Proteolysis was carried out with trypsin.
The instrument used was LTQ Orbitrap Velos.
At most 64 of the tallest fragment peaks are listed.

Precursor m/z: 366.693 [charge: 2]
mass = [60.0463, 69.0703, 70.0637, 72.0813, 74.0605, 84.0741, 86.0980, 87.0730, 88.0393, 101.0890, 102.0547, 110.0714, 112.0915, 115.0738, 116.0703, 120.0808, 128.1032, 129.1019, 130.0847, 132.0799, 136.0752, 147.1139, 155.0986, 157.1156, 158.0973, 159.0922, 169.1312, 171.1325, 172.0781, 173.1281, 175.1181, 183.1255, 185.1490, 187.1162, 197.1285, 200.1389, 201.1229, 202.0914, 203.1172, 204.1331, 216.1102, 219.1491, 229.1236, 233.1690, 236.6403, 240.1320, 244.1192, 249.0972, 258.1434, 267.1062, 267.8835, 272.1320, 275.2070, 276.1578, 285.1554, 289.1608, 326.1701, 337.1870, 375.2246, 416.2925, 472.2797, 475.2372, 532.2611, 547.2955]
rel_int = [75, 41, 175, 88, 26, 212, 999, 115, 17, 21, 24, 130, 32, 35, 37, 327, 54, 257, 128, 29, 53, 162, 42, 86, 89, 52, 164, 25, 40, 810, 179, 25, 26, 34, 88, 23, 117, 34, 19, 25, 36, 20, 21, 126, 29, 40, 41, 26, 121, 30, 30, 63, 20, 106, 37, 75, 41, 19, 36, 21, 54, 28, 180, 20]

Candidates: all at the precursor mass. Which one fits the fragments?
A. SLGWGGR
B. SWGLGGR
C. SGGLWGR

A = SLGWGGR.

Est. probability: 95%
Peak assignments:
- immonium L/I, 86.0980
- immonium W, 159.0922
- a2, 173.1281
- y1, 175.1181
- b2, 201.1229
- b3-18, 240.1320
- b3, 258.1434
- y3-17, 272.1320
- y3, 289.1608
- y4, 475.2372
- y5, 532.2611